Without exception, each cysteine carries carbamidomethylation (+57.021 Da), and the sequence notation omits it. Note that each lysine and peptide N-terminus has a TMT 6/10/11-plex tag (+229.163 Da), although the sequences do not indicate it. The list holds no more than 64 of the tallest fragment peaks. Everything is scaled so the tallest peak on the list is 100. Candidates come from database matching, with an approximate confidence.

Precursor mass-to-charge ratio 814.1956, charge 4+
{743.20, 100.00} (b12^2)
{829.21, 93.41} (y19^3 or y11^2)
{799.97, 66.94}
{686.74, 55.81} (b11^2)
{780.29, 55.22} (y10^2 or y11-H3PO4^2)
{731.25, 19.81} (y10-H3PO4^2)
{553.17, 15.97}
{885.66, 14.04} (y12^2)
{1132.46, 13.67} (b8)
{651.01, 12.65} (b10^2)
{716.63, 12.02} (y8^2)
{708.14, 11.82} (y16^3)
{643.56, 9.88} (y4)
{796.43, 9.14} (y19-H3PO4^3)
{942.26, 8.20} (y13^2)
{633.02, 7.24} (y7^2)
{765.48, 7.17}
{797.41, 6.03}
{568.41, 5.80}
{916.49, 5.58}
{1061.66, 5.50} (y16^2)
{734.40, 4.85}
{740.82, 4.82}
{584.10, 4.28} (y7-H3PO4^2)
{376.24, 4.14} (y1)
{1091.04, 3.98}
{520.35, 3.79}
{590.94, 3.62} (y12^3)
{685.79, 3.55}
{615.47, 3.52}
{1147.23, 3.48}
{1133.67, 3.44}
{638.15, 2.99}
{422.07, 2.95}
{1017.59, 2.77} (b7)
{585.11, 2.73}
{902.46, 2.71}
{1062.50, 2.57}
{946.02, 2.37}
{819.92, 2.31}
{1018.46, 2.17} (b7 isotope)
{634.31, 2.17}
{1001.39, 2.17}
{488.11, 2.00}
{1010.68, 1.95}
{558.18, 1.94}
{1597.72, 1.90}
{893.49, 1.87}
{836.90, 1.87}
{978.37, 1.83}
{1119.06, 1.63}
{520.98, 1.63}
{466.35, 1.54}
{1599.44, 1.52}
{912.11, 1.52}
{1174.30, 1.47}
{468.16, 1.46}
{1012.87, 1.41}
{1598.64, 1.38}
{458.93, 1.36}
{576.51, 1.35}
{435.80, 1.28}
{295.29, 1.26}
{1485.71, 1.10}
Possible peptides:
1. LQANLTFDPAALLPGAS[Phospho]PKS[Phospho]PGLK, probability 99%
Mods: phosphorylation on S17 and phosphorylation on S20
Molecular formula: C134[13C]12H242N31[15N]3O44P2
Error: -0.0 ppm
Intensity explained: 70%
From protein: CapZ-interacting protein (RCSD1, Q6JBY9)

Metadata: The sample material stems from Homo sapiens. Proteins were subjected to digestion with trypsin. Analysis was carried out on Orbitrap Fusion Lumos. The fragment scans are low resolution (about ±0.5 m/z).